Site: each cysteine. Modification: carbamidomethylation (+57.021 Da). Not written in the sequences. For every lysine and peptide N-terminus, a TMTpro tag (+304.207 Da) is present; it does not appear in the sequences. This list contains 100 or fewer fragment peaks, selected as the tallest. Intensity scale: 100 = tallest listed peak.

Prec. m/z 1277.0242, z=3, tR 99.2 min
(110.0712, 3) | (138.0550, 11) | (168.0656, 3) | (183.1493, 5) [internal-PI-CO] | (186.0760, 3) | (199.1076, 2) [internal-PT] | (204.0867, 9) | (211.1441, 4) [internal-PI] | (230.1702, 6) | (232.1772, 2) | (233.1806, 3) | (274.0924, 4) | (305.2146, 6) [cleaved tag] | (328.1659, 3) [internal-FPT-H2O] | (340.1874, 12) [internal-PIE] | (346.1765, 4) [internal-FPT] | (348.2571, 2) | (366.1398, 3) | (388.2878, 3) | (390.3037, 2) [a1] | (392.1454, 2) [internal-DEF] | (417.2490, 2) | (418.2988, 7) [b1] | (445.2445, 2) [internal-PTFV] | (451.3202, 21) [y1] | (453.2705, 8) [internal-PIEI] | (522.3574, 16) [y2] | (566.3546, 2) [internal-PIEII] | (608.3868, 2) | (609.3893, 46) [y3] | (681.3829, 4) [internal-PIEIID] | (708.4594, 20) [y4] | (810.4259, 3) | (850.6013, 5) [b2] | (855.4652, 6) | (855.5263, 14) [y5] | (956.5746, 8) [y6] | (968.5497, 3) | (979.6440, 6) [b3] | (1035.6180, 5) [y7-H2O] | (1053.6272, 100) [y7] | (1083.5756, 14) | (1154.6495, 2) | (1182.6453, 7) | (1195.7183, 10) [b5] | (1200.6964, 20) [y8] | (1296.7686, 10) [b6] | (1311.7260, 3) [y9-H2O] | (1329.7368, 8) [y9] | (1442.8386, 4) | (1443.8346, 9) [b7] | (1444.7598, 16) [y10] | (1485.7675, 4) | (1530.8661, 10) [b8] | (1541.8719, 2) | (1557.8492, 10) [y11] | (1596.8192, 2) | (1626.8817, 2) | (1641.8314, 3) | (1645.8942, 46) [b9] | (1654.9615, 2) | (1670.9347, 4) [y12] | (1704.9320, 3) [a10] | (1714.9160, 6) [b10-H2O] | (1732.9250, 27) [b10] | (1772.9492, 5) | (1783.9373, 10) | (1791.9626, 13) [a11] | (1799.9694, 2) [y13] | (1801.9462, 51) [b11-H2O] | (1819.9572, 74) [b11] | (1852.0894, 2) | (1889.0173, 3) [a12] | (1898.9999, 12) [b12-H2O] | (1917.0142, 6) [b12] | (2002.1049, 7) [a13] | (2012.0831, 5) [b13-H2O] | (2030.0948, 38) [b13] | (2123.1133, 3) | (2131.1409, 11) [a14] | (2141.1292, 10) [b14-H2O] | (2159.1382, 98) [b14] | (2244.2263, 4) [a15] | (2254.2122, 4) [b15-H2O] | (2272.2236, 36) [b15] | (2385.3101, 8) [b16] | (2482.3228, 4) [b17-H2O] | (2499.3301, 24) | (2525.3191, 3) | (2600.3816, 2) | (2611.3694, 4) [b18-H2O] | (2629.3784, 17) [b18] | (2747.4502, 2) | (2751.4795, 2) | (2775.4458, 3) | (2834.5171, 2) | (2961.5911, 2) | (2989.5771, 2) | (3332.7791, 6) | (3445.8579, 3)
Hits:
#1 IKESETFSDSSPIEIIDEFPTFVSAK | 99%
Modifications: only the fixed ones
Precursor error: -0.9 ppm
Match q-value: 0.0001
Protein match: Reticulon-4 (Rtn4, Q9JK11)
Residues the ladder does not order: S4-E5

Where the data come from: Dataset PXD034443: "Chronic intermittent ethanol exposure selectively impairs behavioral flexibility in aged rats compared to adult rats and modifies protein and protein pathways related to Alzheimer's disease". Source organism: Rattus norvegicus. Recorded for this sample: material: hippocampus; time: aged (70 weeks old at start); tmt mix: ethanol gavage and water gavage rats; fraction: 3. Cleaved with trypsin. Data were collected on Q Exactive HF.